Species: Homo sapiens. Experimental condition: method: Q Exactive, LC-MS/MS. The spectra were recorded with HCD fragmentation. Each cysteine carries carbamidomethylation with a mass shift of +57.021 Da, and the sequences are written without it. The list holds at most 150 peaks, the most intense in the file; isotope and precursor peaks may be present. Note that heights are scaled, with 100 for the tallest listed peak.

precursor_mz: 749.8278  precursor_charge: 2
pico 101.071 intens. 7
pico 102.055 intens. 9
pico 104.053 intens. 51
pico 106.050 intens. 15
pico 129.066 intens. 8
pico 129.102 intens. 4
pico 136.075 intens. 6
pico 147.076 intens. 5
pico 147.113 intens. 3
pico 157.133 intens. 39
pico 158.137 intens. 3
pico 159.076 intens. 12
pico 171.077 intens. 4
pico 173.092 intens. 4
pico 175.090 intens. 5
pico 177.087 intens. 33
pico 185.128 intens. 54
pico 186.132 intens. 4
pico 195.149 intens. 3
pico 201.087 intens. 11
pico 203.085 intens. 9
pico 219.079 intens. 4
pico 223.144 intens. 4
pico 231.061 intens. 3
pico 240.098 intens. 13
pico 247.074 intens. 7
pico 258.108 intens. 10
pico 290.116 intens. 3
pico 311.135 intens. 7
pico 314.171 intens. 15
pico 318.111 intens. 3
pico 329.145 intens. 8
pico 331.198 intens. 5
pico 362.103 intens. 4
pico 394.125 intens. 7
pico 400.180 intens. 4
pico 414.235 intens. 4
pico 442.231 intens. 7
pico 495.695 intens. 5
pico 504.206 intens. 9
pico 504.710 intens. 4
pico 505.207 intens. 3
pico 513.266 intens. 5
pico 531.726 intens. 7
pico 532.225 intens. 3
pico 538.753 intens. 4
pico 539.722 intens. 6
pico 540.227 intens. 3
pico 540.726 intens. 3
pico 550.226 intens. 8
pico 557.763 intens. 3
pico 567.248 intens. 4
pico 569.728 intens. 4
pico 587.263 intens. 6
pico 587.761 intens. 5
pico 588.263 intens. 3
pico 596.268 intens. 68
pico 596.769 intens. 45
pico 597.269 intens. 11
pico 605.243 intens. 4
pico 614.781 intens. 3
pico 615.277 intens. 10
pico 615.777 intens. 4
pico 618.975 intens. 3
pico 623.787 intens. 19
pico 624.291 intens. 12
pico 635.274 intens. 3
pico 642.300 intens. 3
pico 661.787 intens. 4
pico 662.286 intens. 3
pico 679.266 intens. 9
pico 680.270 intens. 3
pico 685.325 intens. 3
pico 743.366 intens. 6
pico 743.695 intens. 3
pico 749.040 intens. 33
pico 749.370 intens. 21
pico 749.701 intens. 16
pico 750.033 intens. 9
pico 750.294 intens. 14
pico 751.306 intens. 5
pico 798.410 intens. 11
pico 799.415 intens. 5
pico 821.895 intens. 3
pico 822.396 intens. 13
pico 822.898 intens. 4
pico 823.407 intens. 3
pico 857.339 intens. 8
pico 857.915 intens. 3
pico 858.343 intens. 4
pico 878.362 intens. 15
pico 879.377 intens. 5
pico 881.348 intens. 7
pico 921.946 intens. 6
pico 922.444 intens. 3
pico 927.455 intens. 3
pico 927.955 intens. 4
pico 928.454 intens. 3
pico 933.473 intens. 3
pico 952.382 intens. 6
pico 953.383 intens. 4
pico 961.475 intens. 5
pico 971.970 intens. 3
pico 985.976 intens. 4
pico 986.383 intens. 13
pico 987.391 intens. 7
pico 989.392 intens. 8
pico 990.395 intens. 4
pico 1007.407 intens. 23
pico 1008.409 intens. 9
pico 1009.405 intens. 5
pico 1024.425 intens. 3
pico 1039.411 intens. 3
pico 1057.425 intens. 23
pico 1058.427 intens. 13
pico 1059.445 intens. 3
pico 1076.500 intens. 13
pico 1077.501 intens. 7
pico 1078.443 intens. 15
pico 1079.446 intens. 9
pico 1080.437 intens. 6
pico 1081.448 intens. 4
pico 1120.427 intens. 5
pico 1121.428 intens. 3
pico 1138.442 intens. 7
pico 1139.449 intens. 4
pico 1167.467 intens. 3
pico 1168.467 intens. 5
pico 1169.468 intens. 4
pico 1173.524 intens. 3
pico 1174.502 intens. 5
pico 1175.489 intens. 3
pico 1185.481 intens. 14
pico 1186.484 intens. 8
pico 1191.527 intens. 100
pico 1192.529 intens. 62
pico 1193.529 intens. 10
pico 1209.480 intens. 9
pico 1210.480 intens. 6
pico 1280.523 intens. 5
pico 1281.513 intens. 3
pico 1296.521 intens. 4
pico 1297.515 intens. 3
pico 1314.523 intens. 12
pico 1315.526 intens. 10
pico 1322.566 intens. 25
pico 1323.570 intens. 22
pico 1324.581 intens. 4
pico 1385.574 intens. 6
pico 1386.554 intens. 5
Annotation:
ion	m/z
imm. Q	101.071
imm. E	102.055
imm. M	104.053
y1	106.050
imm. Y	136.075
a2	157.133
a2 iso1	158.137
y2-H2O	159.076
internal AE-CO	173.092
internal MA-CO	175.090
y2	177.087
b2	185.128
b2 iso1	186.132
internal AE	201.087
internal MA	203.085
internal DM-CO	219.079
internal DD	231.061
internal EQ-H2O	240.098
internal DM	247.074
internal EQ	258.108
y3-H2O	290.116
internal AEQ-H2O	311.135
b3	314.171
internal DMA	318.111
internal AEQ	329.145
internal DDM	362.103
internal YDD	394.125
internal AEQA	400.180
a4	414.235
b4	442.231
b5	513.266
b9 2+	538.753
internal RYDD	550.226
b10-H2O 2+	587.263
b10-H2O 2+ iso1	587.761
b10-H2O 2+ iso2	588.263
b10 2+	596.268
b10 2+ iso1	596.769
b10 2+ iso2	597.269
b6	642.300
b11 2+	661.787
b11 2+ iso1	662.286
b7	798.410
b7 iso1	799.415
y7	857.339
y7 iso1	858.343
a8	933.473
b8	961.475
y8	986.383
y8 iso1	987.391
y9-H2O	1039.411
y9	1057.425
y9 iso1	1058.427
b9	1076.500
b9 iso1	1077.501
y10-H2O	1167.467
y10-NH3	1168.467
y10-NH3 iso1	1169.468
b10-H2O	1173.524
b10-NH3	1174.502
y10	1185.481
y10 iso1	1186.484
b10	1191.527
b10 iso1	1192.529
b10 iso2	1193.529
y11-H2O	1296.521
y11-H2O iso1	1297.515
y11	1314.523
y11 iso1	1315.526
b11	1322.566
b11 iso1	1323.570
b11 iso2	1324.581
y12	1385.574
Sequence: LAEQAERYDDMAS [99%]
Modifications: none; Calculated mass: 1497.6406 Da; Mass error: +0.3 ppm; Cleavages seen: 12 of 12; Protein: 14-3-3 protein eta (YWHAH, Q04917); Position in protein: 13-25; Organism: Homo sapiens